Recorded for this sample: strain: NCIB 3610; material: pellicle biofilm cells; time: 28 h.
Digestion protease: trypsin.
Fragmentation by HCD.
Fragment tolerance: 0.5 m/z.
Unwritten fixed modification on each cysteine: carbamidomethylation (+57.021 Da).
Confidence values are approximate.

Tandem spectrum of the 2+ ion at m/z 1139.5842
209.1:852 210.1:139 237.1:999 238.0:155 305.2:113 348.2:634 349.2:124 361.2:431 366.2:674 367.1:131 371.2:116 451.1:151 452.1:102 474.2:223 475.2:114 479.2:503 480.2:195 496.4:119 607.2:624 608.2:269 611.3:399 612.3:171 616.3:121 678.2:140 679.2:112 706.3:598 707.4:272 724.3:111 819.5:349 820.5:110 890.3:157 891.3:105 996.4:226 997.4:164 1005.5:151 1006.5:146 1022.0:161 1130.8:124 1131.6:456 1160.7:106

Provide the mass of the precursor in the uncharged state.
2277.154 Da, from (m/z − 1.00728) × 2.

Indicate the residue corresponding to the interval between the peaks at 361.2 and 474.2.
Spacing 113.0 -> leucine or isoleucine (L/I), residue mass 113.1.

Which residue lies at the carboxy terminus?
Arginine, R.

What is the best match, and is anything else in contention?
HVEIQVLADNYGNTIHLGER
Reliability: confident

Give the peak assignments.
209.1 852 a2
210.1 139 unassigned
237.1 999 b2
238.0 155 unassigned
305.2 113 unassigned
348.2 634 b3-H2O
349.2 124 unassigned
361.2 431 y3
366.2 674 b3
367.1 131 b3 13C
371.2 116 unassigned
451.1 151 a4
452.1 102 unassigned
474.2 223 y4
475.2 114 unassigned
479.2 503 b4
480.2 195 b4 13C
496.4 119 unassigned
607.2 624 b5
608.2 269 b5 13C
611.3 399 y5
612.3 171 y5 13C
616.3 121 unassigned
678.2 140 unassigned
679.2 112 unassigned
706.3 598 b6
707.4 272 unassigned
724.3 111 y6
819.5 349 b7
820.5 110 b7 13C
890.3 157 b8
891.3 105 b8 13C
996.4 226 y9
997.4 164 y9 13C
1005.5 151 b9
1006.5 146 unassigned
1022.0 161 y18++
1130.8 124 p-H2O++
1131.6 456 unassigned
1160.7 106 unassigned